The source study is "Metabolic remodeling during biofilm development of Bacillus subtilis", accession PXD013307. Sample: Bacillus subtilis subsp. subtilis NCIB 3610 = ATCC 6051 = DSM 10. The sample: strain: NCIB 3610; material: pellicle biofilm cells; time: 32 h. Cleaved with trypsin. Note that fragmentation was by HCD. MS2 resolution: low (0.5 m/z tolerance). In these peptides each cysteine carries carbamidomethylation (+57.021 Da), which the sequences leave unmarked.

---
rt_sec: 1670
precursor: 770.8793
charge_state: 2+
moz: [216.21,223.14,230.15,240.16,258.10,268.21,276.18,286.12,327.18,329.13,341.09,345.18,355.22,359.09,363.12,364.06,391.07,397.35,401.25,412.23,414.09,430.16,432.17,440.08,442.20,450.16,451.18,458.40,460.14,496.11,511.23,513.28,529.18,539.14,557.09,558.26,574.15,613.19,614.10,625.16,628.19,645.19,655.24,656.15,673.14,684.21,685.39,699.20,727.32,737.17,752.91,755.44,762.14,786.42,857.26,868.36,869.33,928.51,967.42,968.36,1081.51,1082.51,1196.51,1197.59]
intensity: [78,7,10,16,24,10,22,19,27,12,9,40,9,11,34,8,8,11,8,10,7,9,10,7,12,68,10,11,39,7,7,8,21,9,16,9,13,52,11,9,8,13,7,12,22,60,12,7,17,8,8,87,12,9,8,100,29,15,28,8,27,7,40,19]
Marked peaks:
m/z 276.18: y(2)
m/z 363.12: y(3)
m/z 450.16: y(4)
m/z 613.19: y(5)
m/z 684.21: y(6)
m/z 755.44: y(7)
m/z 868.36: y(8)
m/z 967.42: y(9)
m/z 1081.51: y(10)
m/z 1196.51: y(11)
m/z 727.32: y(13)^2
m/z 216.21: b(2)
m/z 345.18: b(3)
m/z 460.14: b(4)
m/z 574.15: b(5)
m/z 673.14: b(6)
m/z 786.42: b(7)
m/z 857.26: b(8)
m/z 928.51: b(9)
m/z 258.10: y(2)-H2O
m/z 327.18: b(3)-H2O
m/z 442.20: b(4)-H2O
m/z 557.09: b(5)-NH3
m/z 655.24: b(6)-H2O
m/z 656.15: b(6)-NH3
m/z 645.19: a(6)
m/z 432.17: a(4) or y(4)-H2O
m/z 364.06: y(3) isotope
m/z 451.18: y(4) isotope
m/z 614.10: y(5) isotope
m/z 685.39: y(6) isotope
m/z 869.33: y(8) isotope
m/z 968.36: y(9) isotope
m/z 1082.51: y(10) isotope
m/z 1197.59: y(11) isotope
Assignment: SKEDNVLAAYSSEK [confident]
Modifications: none; Molecular formula: C65H105N17O26; Monoisotopic mass: 1539.7417 Da; Precursor error: +1.5 ppm; Protein: Uncharacterized lipoprotein YdeJ (ydeJ, P96667); Location: 85-98; Protein's organism: Bacillus subtilis; Order taken from the database: E13-K14